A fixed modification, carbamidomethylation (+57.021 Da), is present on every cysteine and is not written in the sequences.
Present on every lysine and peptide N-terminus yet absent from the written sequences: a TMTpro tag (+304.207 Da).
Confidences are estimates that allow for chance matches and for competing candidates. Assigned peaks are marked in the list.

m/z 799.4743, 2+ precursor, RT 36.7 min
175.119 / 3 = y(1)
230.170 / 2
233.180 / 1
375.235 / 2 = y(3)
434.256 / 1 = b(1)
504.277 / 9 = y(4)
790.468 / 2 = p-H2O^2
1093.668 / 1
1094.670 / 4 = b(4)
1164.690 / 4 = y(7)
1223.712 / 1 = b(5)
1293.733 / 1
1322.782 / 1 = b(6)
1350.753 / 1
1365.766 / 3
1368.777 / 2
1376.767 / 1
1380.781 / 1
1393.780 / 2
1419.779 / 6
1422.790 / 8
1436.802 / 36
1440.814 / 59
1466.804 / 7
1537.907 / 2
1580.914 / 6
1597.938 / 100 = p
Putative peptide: ELKDEVTR
Conf.: strong, 90%
Mods: only the fixed ones | Chemical formula: C57[13C]14H122N14[15N]4O22 | Calculated mass: 1596.9332 Da | Explained intensity: 48% | Bond coverage: 5 of 7 | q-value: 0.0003 | Organism: Rattus norvegicus

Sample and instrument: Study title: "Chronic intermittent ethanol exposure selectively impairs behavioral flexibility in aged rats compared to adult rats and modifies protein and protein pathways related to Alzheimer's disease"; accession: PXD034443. The analysed material came from Rattus norvegicus. Sample details: material: hippocampus; time: aged (70 weeks old at start); tmt mix: ethanol gavage and water gavage rats; fraction: 21. The protease used was trypsin. Data were collected on Q Exactive HF.